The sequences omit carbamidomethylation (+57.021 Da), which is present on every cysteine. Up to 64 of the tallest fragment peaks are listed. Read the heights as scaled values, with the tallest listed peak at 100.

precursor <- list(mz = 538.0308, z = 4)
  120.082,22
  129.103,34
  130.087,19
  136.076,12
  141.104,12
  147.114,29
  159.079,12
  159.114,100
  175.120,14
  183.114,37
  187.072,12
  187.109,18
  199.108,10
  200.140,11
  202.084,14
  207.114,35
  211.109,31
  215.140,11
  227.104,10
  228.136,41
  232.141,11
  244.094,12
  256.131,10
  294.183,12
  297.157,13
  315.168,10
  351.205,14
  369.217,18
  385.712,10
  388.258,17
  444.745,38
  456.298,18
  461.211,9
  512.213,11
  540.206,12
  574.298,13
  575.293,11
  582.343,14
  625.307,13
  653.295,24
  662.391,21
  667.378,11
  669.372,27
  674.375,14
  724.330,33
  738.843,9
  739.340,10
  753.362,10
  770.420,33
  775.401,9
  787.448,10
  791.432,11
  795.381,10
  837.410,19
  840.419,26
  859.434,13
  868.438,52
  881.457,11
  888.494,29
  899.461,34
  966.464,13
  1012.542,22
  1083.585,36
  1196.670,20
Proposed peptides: {"LNSVGEESHLAIETSGHGALK": "secure, 99%"}
Mass error: +6.0 ppm
Order taken from the database: L1-N2, G5-E6, E7-S8, G16-H17, G18-L20
Ions assigned: 129.103 = y1-H2O, 130.087 = y1-NH3, 147.114 = y1, 200.140 = a2, 211.109 = b2-NH3, 228.136 = b2, 297.157 = b3-H2O, 315.168 = b3, 385.712 = y8++, 388.258 = y4, 582.343 = y6, 667.378 = y13++, 669.372 = y7, 770.420 = y8, 775.401 = y15++, 859.434 = y17-H2O++, 868.438 = y17++, 881.457 = y9-H2O, 899.461 = y9, 1012.542 = y10, 1083.585 = y11, 1196.670 = y12

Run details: Source organism: Arabidopsis thaliana. Recorded for this sample: strain: Col-0; genotype: wild type; material: seedlings (cotyledons); treatment: lincomycin; time: 6 days after sowing; extract: soluble protein fraction. The enzyme used for digestion was trypsin. Analysis was carried out on Q Exactive.